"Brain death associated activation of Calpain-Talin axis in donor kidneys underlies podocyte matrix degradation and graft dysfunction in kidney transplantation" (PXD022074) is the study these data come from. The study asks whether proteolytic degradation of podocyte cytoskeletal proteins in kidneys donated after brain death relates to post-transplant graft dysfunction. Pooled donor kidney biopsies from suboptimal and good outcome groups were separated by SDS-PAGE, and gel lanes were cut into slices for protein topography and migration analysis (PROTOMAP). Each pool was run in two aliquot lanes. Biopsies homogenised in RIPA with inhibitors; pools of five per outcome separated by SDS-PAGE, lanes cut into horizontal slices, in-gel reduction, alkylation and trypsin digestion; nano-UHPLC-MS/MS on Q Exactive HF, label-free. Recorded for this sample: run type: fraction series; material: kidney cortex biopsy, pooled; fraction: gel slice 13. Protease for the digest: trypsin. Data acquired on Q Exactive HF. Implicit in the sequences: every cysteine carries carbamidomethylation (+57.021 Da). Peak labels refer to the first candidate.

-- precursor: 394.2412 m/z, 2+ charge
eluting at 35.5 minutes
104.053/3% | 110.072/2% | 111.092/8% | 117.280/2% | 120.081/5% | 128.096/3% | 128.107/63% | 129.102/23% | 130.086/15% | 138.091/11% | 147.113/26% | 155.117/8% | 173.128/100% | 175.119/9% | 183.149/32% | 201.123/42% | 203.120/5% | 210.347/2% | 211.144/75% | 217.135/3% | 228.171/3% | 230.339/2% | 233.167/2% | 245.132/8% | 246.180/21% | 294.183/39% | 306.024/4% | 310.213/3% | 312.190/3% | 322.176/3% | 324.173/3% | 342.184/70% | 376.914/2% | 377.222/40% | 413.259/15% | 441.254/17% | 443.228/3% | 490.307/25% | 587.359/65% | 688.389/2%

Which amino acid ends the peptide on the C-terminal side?
Lysine, written K.

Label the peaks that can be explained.
173.128 = a2 | 211.144 = internal-PL | 342.184 = internal-PLM | 587.359 = y5 | 201.123 = b2 | 377.222 = y3 | 294.183 = y5++ | 183.149 = internal-PL-CO | 147.113 = y1 | 490.307 = y4 | 129.102 = y1-H2O | 246.180 = y2 | 441.254 = internal-PLMV | 130.086 = y1-NH3 | 245.132 = internal-LM | 312.190 = internal-TPL | 228.171 = y2-H2O | 217.135 = internal-LM-CO | 104.053 = immonium M

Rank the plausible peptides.
VTPLMVK
Conf.: 0.95

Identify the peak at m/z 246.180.
m/z: 246.180 | Ion: y2 | Description: the last 2 residues (VK), charge 1+

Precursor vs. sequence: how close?
The theoretical m/z is 394.2409, which gives an error of +0.6 ppm.

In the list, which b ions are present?
b2.